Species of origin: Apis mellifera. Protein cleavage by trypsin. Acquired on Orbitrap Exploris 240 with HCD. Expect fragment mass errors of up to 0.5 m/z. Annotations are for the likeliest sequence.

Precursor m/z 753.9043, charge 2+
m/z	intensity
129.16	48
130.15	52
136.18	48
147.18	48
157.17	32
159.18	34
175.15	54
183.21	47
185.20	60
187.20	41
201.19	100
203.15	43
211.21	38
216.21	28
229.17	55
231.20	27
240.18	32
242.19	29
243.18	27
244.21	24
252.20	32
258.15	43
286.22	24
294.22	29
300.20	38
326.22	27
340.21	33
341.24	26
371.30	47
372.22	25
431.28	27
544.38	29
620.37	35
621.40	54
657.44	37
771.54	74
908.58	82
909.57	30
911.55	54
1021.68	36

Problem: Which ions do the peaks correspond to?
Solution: 201.19 = a2, 908.58 = y7, 771.54 = y6, 229.17 = b2, 175.15 = y1, 211.21 = b2-H2O, 657.44 = y5, 1021.68 = y8, 340.21 = b3-H2O, 157.17 = y1-H2O, 909.57 = y7 isotope, 544.38 = y4, 431.28 = y3, 286.22 = y2-NH3

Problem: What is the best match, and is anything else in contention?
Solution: EVEQLHNLLQQR - confident

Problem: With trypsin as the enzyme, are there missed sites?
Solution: Zero missed sites.

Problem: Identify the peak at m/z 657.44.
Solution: Peak m/z 657.44 -> y5: the last 5 residues (LLQQR), charge 1+.